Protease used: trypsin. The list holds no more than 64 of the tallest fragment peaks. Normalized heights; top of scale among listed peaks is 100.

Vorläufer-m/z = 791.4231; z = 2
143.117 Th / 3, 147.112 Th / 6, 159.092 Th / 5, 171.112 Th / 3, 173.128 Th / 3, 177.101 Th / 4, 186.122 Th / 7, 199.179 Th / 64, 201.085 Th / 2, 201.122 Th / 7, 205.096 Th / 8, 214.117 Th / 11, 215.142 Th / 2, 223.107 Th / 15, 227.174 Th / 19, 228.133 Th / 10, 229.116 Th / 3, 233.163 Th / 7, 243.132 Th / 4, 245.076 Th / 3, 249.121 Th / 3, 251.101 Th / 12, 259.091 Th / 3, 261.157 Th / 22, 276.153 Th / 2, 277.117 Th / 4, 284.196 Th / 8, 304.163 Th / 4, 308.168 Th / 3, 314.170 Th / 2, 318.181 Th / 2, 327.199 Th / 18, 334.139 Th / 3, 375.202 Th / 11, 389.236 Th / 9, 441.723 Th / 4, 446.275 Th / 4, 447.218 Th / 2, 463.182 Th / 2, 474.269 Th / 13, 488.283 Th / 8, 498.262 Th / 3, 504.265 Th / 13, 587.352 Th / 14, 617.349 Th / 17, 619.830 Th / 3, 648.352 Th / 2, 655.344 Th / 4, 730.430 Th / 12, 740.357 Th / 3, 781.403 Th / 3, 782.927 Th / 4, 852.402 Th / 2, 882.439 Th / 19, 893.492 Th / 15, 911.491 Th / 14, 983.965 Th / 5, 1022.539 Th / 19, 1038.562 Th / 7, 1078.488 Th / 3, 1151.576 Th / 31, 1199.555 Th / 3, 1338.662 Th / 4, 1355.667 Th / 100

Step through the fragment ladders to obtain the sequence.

The precursor has m/z 791.4231 and charge 2+, which gives a neutral mass of 1580.832 Da.

In the y series, reading runs from the C-terminus and begins at water plus a proton (19.018):
y1 147.112: +128.094 = K
y2 276.153: +129.041 = E
y3 389.236: +113.083 = L/I
y4 504.265: +115.029 = D
y5 617.349: +113.084 = L/I
y6 730.430: +113.081 = L/I
y7 893.492: +163.062 = Y
y8 1022.539: +129.047 = E
y9 1151.576: +129.037 = E
y11 1355.667: +204.091 = a gap consistent with F + G
Last y -> MH+ (whole peptide): 226.17 = a gap consistent with L/I + L/I

The b series is read from the N-terminus and starts from a proton (1.007):
b2 227.174: +226.167 = a gap consistent with L/I + L/I
b3 284.196: +57.022 = G
b? 852.402: +568.206 = a gap of unknown composition

Given the precursor mass, the b ion at 284.196 and the y ion at 1151.576 break bonds that are 147.07 apart: F

So far the sequence reads [226.167 Da]GFEEYLLDLEK, with masses in place of the unread parts. Mass does not tell L from I, so L stands for either.

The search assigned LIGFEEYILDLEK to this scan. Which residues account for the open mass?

The gap of 226.167 is LI, calculated 226.168.
Whole peptide: calculated 1580.834 Da, measured 1580.832.

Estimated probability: 0.99
Fragment ions:
1355.667 → y11
199.179 → a2
1151.576 → y9
1022.539 → y8
227.174 → b2
617.349 → y5
893.492 → y7
504.265 → y4
730.430 → y6
389.236 → y3
284.196 → b3
205.096 → int(GF)
201.122 → int(LD-CO)
147.112 → y1
177.101 → int(GF-CO)
277.117 → int(FE)
243.132 → int(LE)
143.117 → int(IG-CO)
229.116 → int(LD)
259.091 → int(EE)
171.112 → int(IG)
249.121 → int(FE-CO)
334.139 → int(GFE)
447.218 → int(IGFE)
276.153 → y2
852.402 → b7
318.181 → int(IGF)
463.182 → int(GFEE)